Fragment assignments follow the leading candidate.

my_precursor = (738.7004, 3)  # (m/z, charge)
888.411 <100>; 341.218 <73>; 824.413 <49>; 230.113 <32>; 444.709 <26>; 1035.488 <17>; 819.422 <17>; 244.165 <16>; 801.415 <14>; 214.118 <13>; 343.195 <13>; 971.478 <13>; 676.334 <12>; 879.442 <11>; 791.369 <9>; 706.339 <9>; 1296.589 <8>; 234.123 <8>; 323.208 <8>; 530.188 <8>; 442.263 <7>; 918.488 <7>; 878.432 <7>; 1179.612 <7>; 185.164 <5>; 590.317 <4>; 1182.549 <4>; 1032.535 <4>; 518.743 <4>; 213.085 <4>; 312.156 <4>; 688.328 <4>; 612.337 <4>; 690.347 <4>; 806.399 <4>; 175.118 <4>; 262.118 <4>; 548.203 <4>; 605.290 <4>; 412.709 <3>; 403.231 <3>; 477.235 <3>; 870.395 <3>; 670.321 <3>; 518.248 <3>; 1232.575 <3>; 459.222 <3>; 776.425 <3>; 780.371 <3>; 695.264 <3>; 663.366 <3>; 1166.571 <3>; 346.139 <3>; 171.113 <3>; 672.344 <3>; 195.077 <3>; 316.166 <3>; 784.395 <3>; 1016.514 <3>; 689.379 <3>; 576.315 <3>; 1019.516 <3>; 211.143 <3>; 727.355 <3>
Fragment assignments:
- 171.113: y3(2+)
- 213.085: b2-NH3
- 214.118: int. VN
- 230.113: b2
- 234.123: int. NF-CO
- 244.165: y2
- 262.118: int. NF
- 323.208: y3-H2O
- 341.218: y3
- 343.195: b3
- 412.709: y8-CH4SO(2+)
- 442.263: y4
- 444.709: y8(2+)
- 477.235: int. LFDT
- 518.248: y9(2+)
- 548.203: int. PDSM(+15.99)T
- 605.290: b5
- 612.337: y6-CH4SO
- 676.334: y6
- 688.328: b6-H2O
- 706.339: b6
- 801.415: b7-H2O
- 819.422: b7
- 824.413: y8-CH4SO
- 870.395: y8-H2O
- 888.411: y8
- 918.488: b8
- 971.478: y9-CH4SO
- 1032.535: b9
- 1035.488: y9
- 1179.612: b10
- 1182.549: y10
- 1296.589: y11
Rank 1: TQLFDTLVNFFPDSM(+15.99)TPPK
Match confidence: high, 99%
Molecular formula: C102H152N22O31S | Monoisotopic mass: 2213.0715 Da | Mass error: +3.6 ppm | Backbone bonds with an ion: 13 of 18 | Source protein: Muskelin (Mkln1, O89050) | Residues: 708-726 | Neutral mass: 2213.079 Da

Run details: Species of origin: Mus musculus. Sample details: strain: Pkd1 flox/flox; Pax8rtTA; TetOCre; material: primary kidney cell culture; extract: anti-Anks3 immunoprecipitate, 75 kDa gel band. The proteins had been digested by trypsin. Which instrument? Q Exactive Plus.